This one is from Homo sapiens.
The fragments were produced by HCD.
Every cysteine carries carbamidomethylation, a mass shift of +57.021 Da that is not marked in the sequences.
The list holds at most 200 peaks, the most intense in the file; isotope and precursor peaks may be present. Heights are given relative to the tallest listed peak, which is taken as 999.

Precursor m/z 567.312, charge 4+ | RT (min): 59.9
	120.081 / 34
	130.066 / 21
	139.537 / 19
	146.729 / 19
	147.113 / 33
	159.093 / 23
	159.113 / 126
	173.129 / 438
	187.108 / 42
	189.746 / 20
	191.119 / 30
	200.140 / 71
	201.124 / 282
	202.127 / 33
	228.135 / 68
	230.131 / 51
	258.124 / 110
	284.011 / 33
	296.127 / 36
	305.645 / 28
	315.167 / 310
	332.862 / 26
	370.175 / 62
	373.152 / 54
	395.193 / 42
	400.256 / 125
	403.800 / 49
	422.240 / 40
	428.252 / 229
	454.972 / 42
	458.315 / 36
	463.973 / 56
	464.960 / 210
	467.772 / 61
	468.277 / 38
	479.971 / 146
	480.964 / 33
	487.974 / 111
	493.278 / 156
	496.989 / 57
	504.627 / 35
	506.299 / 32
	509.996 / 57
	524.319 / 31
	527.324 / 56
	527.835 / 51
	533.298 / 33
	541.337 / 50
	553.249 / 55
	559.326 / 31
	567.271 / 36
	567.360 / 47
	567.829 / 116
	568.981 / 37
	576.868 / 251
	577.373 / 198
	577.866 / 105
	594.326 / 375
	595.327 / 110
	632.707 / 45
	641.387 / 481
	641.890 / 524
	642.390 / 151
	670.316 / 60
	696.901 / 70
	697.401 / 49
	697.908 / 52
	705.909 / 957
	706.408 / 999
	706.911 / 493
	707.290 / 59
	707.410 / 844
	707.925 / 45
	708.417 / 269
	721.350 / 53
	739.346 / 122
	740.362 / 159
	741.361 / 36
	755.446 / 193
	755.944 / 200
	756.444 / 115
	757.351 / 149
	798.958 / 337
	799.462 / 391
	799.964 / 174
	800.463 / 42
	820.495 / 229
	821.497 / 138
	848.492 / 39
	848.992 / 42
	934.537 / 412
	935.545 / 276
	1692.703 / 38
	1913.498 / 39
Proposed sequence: AWDPTVSVEEVRPQITALVR [very strong]
Mods: none
Share of listed intensity explained: 55%
Bond coverage: 10 of 19
Source protein: Glutathione peroxidase 7 (GPX7, Q96SL4)
Protein positions: 158-177
Species: Homo sapiens
Observed mass: 2265.219 Da
Order not fixed by the main ion series: A1-W2, P4-T5, R12-T16, A17-R20
Fragment annotation: y4 = 458.32, y9++ = 527.32, y10++ = 576.87, y11++ = 641.39, y12++ = 705.91, y13++ = 755.45, y14++ = 798.96, y15++ = 848.49, b2 = 258.12, b3 = 373.15, b6 = 670.32, b7 = 757.35, y12-H2O++ = 696.90, b5-H2O = 553.25, b7-H2O = 739.35, a2 = 230.13, imm W = 159.09, y10++ isotope = 577.37, y11++ isotope = 641.89, y11++ 2nd isotope = 642.39, y12-H2O++ isotope = 697.40, y12-H2O++ 2nd isotope = 697.91, y12++ isotope = 706.41, y12++ 2nd isotope = 706.91, y12++ 3rd isotope = 707.41, y13++ isotope = 755.94, y13++ 2nd isotope = 756.44, y14++ isotope = 799.46, y14++ 2nd isotope = 799.96, y14++ 3rd isotope = 800.46, y15++ isotope = 848.99